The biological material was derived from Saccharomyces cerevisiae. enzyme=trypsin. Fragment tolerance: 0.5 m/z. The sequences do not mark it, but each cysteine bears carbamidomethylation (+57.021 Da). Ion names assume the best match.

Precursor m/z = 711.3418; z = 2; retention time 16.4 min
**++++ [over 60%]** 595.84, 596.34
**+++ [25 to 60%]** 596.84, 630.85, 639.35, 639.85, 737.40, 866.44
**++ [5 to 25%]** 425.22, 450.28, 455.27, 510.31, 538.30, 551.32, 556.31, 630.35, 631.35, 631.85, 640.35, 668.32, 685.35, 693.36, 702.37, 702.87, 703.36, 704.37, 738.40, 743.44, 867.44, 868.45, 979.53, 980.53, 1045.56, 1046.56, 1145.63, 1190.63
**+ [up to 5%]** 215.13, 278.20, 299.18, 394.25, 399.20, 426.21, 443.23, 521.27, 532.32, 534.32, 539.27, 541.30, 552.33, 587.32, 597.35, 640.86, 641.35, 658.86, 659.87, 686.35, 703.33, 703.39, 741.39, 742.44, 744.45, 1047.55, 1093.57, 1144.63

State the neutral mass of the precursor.
First m/z − 1.00728, then × 2: 1420.669 Da.

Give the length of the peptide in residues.
Its length is 13 residues.

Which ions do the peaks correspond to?
| m/z | ion |
|---|---|
| 278.20 | y2+ +MK |
| 450.28 | y4+ +TA |
| 551.32 | y5+ +T |
| 737.40 | y6+ +W |
| 866.44 | y7+ +E |
| 979.53 | y8+ +L |
| 1093.57 | y9+ +N |
| 1190.63 | y10+ +P |
| 595.84 | y10++ |
| 639.35 | y11++ +S |
| 443.23 | b5+ |
| 556.31 | b6+ +L |
| 685.35 | b7+ +E |
| 1144.63 | b11+ |
| 534.32 | y5-NH3+ |
| 630.35 | y11-H2O++ |
| 425.22 | b5-H2O+ |
| 538.30 | b6-H2O+ |
| 668.32 | b7-NH3+ |
| 1045.56 | a10+ |
| 702.37 | precursor-H2O++ |
| 552.33 | y5+ isotope |
| 686.35 | b7+ isotope |
| 738.40 | y6+ isotope |
| 867.44 | y7+ isotope |

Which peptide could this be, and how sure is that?
GSSPNLEWTTAMK (confidence 99%)

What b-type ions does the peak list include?
b5, b6, b7 and b11.